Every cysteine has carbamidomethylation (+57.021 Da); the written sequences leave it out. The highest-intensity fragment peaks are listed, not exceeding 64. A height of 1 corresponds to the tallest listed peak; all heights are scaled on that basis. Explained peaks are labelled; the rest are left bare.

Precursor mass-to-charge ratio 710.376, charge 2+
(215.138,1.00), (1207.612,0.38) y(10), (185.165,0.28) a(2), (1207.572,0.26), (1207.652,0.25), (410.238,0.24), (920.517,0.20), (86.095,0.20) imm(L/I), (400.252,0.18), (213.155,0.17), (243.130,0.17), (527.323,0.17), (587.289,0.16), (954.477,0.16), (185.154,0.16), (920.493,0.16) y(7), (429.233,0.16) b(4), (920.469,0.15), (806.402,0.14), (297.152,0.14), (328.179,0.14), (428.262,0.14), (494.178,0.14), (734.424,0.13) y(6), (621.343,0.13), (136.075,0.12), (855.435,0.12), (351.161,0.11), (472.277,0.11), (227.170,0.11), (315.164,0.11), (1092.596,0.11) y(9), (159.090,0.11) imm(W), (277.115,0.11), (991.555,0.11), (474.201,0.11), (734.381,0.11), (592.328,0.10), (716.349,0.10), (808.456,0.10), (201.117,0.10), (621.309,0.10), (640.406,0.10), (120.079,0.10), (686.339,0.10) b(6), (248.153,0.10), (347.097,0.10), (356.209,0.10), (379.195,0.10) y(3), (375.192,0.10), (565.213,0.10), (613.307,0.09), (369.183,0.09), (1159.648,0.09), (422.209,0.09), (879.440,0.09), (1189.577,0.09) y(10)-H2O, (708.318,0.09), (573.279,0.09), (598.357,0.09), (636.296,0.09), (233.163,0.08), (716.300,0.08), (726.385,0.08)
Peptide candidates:
#1 LVDTAWLEIMTK | secure
PTMs: none; Calculated monoisotopic mass: 1418.7479 Da; Share of listed intensity explained: 20%; Backbone bonds with an ion: 6 of 11; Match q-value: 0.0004; Species: Homo sapiens; Order not shown by the fragments: L1-V2, L7-I9, M10-K12

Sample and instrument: Sample organism: Homo sapiens. Experimental condition: material: induced pluripotent stem cells; strain: 32R1-P32. Proteolytic enzyme: trypsin. Instrument used: TripleTOF 5600.